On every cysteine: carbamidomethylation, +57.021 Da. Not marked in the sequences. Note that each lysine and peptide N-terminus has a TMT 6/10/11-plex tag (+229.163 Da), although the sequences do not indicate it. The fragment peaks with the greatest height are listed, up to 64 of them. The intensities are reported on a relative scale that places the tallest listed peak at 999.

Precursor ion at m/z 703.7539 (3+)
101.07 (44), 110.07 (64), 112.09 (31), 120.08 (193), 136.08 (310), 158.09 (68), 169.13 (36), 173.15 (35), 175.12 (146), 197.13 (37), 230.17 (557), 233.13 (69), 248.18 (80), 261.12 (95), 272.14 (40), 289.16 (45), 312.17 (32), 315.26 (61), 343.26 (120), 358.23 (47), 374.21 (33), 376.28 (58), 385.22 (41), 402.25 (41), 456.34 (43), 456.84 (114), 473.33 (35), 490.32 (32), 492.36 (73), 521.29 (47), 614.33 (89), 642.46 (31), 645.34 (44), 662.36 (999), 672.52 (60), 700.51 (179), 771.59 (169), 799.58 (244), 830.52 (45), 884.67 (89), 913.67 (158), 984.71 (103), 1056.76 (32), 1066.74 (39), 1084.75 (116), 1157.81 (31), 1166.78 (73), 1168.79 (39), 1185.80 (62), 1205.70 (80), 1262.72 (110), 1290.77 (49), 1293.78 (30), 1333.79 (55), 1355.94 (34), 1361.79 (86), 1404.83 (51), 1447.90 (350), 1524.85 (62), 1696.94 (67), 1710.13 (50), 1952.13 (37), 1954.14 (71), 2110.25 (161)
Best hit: LKVLATTFDPYLGGR - firm, 99%
Modified residues: only the fixed ones | Monoisotopic mass: 2108.2400 Da | Error: -0.0 ppm | Matched intensity: 67% | Bond coverage: 11 of 14 | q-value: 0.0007 | From protein: Heat shock 70 kDa protein 4L (HSPA4L, O95757) | Position in protein: 220-234 | Species: Homo sapiens | Residues the ladder does not order: F8-D9, P10-Y11
Peak labels: 175.12: y1+ | 289.16: y3+ | 402.25: y4+ | 662.36: y6+ | 343.26: b1+ | 700.51: b2+ | 799.58: b3+ | 456.84: b4++ | 492.36: b5++ | 1084.75: b6+ | 1185.80: b7+ | 1447.90: b9+ | 158.09: y1-NH3+ | 272.14: y3-NH3+ | 385.22: y4-NH3+ | 645.34: y6-NH3+ | 1066.74: b6-H2O+ | 315.26: a1+ | 672.52: a2+ | 771.59: a3+ | 1056.76: a6+ | 1157.81: a7+ | 233.13: PY-CO internal | 261.12: PY internal | 374.21: PYL internal | 112.09: immonium R-NH3 | 120.08: immonium F | 136.08: immonium Y | 230.17: cleaved tag

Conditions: This sample is of Homo sapiens origin. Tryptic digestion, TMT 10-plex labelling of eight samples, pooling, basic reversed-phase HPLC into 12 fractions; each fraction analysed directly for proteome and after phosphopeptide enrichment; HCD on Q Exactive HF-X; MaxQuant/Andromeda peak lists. Experimental condition: strain: iPSC line with NKX2-1 GFP and SFTPC tdTomato reporters; material: iPSC-derived alveolar epithelial type 2 cells; genotype: doxycycline-inducible KRAS G12D in AAVS1; extract: whole proteome; tmt mix: doxycycline vs vehicle. Enzyme: trypsin. MS used: Q Exactive HF-X. Note that fragments of known charge are reported as if singly charged.